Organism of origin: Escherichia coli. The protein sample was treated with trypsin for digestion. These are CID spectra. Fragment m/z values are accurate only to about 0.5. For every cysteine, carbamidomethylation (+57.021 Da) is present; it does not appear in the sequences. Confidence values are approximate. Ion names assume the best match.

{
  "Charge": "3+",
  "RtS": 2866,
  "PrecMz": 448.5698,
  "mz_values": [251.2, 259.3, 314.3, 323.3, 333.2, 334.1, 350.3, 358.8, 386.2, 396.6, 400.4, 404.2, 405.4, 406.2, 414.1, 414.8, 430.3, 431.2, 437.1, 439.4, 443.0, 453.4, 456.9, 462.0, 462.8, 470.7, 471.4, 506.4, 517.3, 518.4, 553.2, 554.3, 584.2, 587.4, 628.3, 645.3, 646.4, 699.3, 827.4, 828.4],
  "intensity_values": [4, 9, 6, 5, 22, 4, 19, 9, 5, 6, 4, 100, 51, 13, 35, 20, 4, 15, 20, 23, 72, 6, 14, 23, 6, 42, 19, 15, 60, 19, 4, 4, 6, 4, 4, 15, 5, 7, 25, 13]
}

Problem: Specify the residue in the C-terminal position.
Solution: The residue is lysine (K).

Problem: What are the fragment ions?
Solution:
- 333.2: y3+ +SVK
- 404.2: y4+ +A
- 517.3: y5+ +L
- 259.3: y5++
- 645.3: y6+ +Q
- 323.3: y6++
- 587.4: y10++
- 584.2: b5+
- 699.3: b6+ +D
- 350.3: b6++
- 827.4: b7+ +Q
- 414.1: b7++
- 470.7: b8++ +L
- 506.4: b9++ +A
- 386.2: y4-H2O+
- 314.3: y6-H2O++
- 518.4: y5+ 13C
- 646.4: y6+ 13C
- 828.4: b7+ 13C

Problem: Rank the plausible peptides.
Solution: {"AVHFEDQLASVK": 0.99}

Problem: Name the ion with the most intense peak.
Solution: The ion y4+ accounts for m/z 404.2: the last 4 residues (ASVK), charge 1+.

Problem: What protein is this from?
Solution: Isocitrate lyase (aceA, P0A9G6), residues 182 to 193.

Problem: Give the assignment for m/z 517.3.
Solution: Identity of m/z 517.3: y5+ - the last 5 residues (LASVK), charge 1+.

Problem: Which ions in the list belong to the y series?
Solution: y3, y4, y5, y6 and y10.